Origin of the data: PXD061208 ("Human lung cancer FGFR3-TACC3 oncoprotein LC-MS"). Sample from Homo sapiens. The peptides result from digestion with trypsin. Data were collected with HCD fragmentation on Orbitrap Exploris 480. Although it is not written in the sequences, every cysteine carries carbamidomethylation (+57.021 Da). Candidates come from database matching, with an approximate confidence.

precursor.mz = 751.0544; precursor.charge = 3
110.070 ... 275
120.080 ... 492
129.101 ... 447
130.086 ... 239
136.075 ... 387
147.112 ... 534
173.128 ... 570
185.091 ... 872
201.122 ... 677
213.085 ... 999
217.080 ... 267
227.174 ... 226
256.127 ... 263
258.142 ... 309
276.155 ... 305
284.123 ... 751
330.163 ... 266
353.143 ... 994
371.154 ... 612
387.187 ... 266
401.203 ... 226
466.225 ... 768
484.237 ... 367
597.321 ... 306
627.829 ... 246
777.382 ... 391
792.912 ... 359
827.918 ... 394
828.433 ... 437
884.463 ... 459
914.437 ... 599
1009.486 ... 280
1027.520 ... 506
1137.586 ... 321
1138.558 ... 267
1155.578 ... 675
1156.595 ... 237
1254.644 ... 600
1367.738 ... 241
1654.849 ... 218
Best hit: DPASLLASELVQLHMQLEEK (99%)
PTMs: none; Chemical formula: C98H163N25O33S; Precursor mass error: -6.8 ppm; Bonds covered: 13 of 19; Source protein: Calmodulin-regulated spectrin-associated protein 1 (CAMSAP1, Q5T5Y3); Protein positions: 869-888; Residues the ladder does not order: D1-P2, A7-E9, M15-E18
Identified fragments: y1 (147.112) | y2 (276.155) | y6 (777.382) | y7 (914.437) | y8 (1027.520) | y9 (1155.578) | y10 (1254.644) | y10 2+ (627.829) | y11 (1367.738) | y14 (1654.849) | y14 2+ (827.918) | y15 2+ (884.463) | b2 (213.085) | b3 (284.123) | b4 (371.154) | b5 (484.237) | b6 (597.321) | y1-H2O (129.101) | y1-NH3 (130.086) | y2-H2O (258.142) | y3-H2O (387.187) | y9-NH3 (1138.558) | b4-H2O (353.143) | b5-H2O (466.225) | a2 (185.091) | a3 (256.127) | int(SL-CO) (173.128) | int(SL) (201.122) | int(SE) (217.080) | int(LL) (227.174) | int(SEL) (330.163) | int(LASE) (401.203) | imm H (110.070)